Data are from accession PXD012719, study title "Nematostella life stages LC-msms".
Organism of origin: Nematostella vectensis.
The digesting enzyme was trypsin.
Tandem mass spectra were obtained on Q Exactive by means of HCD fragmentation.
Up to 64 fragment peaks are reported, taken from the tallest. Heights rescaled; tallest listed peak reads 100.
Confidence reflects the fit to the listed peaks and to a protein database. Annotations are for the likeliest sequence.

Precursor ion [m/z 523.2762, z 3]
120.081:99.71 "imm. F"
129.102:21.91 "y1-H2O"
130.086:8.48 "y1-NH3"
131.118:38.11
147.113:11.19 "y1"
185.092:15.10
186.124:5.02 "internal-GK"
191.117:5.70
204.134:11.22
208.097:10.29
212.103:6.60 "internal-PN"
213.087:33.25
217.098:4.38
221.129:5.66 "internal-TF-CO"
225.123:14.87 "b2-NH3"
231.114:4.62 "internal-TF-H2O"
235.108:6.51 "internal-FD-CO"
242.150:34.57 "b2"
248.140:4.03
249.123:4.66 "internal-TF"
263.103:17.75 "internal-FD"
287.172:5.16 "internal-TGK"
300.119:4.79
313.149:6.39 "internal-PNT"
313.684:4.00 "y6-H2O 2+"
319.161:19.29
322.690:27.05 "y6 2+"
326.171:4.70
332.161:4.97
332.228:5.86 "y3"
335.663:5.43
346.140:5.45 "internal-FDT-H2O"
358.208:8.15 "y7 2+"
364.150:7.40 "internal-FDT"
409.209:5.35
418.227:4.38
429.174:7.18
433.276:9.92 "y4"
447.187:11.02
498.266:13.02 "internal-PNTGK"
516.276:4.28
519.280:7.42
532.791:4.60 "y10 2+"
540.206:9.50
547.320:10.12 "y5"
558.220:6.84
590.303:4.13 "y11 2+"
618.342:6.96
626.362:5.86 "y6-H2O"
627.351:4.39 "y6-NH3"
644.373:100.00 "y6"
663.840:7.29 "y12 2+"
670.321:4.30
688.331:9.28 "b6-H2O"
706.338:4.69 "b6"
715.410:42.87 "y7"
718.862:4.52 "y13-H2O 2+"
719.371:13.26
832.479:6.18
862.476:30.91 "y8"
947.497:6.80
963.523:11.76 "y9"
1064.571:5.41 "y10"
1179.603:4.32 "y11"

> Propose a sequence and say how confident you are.
LQFDTTFAPNTGKK
Certainty: near certain
Not ruled out: none

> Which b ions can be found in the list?
b2 and b6.

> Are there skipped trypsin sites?
1, on the C-terminal side of K13.